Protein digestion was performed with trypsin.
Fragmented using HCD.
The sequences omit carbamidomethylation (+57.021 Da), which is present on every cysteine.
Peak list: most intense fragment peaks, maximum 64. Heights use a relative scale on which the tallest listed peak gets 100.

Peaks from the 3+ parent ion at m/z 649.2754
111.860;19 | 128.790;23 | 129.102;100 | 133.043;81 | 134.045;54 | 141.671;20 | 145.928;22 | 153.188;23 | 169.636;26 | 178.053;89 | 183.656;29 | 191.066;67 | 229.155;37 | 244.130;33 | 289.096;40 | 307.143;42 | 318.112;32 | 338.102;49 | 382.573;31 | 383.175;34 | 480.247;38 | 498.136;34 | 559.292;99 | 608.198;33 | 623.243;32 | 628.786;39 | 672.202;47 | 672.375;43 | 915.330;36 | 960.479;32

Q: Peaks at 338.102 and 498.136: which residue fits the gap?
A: The interval measures 160.034 and matches cysteine (C) with carbamidomethylation, residue mass 160.031.

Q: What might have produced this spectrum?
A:
* IKDAMICAGASGVSSCM(ox)GD: high

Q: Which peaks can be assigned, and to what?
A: [(559.29, "b5"), (133.04, "imm C(cam)"), (191.07, "y2"), (134.05, "y1"), (338.10, "y3"), (672.20, "y6"), (672.38, "b6"), (289.10, "internal CAG"), (915.33, "y9"), (498.14, "y4"), (244.13, "internal SGV"), (608.20, "y6-CH4SO"), (960.48, "b9"), (318.11, "internal DAM")]

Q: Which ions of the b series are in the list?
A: b5, b6 and b9.